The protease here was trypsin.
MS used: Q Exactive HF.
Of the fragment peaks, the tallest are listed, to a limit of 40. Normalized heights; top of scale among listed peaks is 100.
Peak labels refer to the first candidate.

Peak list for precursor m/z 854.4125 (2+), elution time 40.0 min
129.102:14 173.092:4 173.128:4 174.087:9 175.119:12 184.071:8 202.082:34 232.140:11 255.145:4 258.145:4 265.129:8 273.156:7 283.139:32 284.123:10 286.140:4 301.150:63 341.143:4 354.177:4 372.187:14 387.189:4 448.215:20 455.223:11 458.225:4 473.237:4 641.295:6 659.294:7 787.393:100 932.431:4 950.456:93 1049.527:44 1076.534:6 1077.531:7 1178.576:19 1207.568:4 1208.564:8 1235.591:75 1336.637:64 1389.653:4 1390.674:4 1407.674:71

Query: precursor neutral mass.
Multiplying (m/z − 1.00728) by 2 gives a neutral mass of 1706.810 Da.

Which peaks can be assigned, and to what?
- y1, 175.119
- y2, 232.140
- y4, 448.215
- y7, 787.393
- y8, 950.456
- y9, 1049.527
- y10, 1178.576
- y11, 1235.591
- y12, 1336.637
- y13, 1407.674
- b2, 202.082
- b3, 301.150
- b4, 372.187
- b5, 473.237
- b7, 659.294
- y13-H2O, 1389.653
- b2-H2O, 184.071
- b3-H2O, 283.139
- b3-NH3, 284.123
- b4-H2O, 354.177
- b5-H2O, 455.223
- a2, 174.087
- a3, 273.156
- internal AT, 173.092
- internal SVA, 258.145
- internal GEV, 286.140
- internal TGEV, 387.189

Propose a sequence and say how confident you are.
NSVATGEVYPLESEGR (0.99)

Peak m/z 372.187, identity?
Ion b4 is the peak at m/z 372.187: the first 4 residues (NSVA), charge 1+.

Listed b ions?
b2, b3, b4, b5 and b7.

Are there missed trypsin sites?
It has none.

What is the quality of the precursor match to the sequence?
Expected m/z 854.4128; deviation -0.4 ppm.